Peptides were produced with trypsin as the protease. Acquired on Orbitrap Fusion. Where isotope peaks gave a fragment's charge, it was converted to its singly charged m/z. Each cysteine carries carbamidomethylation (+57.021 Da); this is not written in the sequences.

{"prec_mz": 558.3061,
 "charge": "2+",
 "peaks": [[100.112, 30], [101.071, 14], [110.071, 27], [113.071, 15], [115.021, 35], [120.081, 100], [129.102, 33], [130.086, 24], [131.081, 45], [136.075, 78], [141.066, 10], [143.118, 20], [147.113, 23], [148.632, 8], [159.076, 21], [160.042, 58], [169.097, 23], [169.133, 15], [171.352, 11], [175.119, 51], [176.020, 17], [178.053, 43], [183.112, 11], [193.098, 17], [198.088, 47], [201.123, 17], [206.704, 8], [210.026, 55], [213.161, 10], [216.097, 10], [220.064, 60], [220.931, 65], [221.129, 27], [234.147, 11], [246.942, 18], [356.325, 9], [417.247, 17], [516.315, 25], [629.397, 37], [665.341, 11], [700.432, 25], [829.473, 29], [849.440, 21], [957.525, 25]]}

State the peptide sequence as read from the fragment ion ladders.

The precursor ion at m/z 558.3061 carries charge 2+, so its neutral mass is 1114.598 Da.

y fragments, read from the C-terminus, starting with one water and one proton (19.018):
y1 175.119: +156.101 = R
y3 417.247: +242.128 = a gap, perhaps E + L/I, or K + N
y4 516.315: +99.068 = V
y5 629.397: +113.082 = L/I
y6 700.432: +71.035 = A
y7 829.473: +129.041 = E
y ion 957.525: +128.052 = a gap, perhaps Q, or A + G
Whole peptide (MH+) minus the last y ion: 158.08 = a gap, perhaps A + S, or G + T

Series: b; read from: N-terminus; start: a proton (1.007):
b2 159.076: +158.069 = a gap, perhaps A + S, or G + T
b3 216.097: +57.021 = G

Given the precursor mass, the b ion at 216.097 and the y ion at 829.473 break bonds that are 71.04 apart: A

That gives <158.069>GAEALV<242.128>R; these steps do not settle the rest. L is written for L/I.

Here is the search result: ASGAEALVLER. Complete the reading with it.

- AS: calculated 158.069, observed 158.069
- LE: calculated 242.127, observed 242.128
Peptide mass: 1114.598 Da (calculated).

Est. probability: 99%
Identified fragments:
y1+	175.12
b3-H2O+	198.09
a2+	131.08
y5+	629.40
y7+	829.47
y4+	516.32
y6+	700.43
y9+	957.53
b2+	159.08
y3+	417.25
b2-H2O+	141.07
b3+	216.10